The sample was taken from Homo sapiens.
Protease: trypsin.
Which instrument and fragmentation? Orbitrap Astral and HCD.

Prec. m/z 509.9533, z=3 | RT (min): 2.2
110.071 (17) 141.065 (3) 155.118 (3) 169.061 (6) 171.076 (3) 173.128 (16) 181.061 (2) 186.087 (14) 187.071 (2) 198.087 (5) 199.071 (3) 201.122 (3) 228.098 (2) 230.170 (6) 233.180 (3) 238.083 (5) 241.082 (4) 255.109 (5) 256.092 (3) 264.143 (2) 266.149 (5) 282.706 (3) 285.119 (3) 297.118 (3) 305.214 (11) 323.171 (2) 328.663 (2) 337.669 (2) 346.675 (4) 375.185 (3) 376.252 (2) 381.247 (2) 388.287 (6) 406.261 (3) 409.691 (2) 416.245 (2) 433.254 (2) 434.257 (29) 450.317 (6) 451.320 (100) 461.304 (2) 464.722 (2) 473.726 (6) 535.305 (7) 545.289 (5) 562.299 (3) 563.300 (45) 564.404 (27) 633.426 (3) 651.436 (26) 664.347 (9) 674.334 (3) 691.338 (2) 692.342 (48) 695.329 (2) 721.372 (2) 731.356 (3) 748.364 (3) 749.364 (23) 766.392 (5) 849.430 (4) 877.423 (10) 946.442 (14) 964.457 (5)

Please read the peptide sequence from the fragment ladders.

The precursor appears at m/z 509.9533 with charge 3+; its neutral mass is 1526.838 Da.

Start at 19.018 (water plus a proton) and follow the y series from the C-terminus:
y1 451.320: +432.302 = K(+304.21)
y2 564.404: +113.084 = L/I
y3 651.436: +87.032 = S
The whole peptide (MH+) lies 876.41 above the last y ion, matching an unresolved gap

From a start of one proton (1.007), the b ions read from the N-terminal end:
b1 434.257: +433.250 = E with the terminal +304.21
b2 563.300: +129.043 = E
b3 692.342: +129.042 = E
b4 749.364: +57.022 = G
b5 877.423: +128.059 = Q
b6 964.457: +87.034 = S
Step from the last b ion to MH+ less water: 545.38 = maybe K(+304.21) + L/I; order not shown

The matching peptide is (tmtpro)-EEEGQSLK(tmtpro); 1526.844 Da is its calculated mass. Telling L from I takes more than these masses.

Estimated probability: 0.99
Annotation: y1 +K(tmtpro) at 451.320, y2 +L at 564.404, y2++ at 282.706, y3 +S at 651.436, b1 +(tmtpro)-E at 434.257, b2 +E at 563.300, b3 +E at 692.342, b4 +G at 749.364, b5 +Q at 877.423, b6 +S at 964.457, y3-H2O at 633.426, y4-H2O++ at 381.247, b2-H2O at 545.289, b3-H2O at 674.334, b4-H2O at 731.356, b6-H2O at 946.442, a1 at 406.261, a2 at 535.305, a3 at 664.347, a4 at 721.372, a5 at 849.430, internal-EG-H2O at 169.061, internal-SL-CO at 173.128, internal-GQ at 186.087, internal-EG at 187.071, internal-SL at 201.122, whole tag at 305.214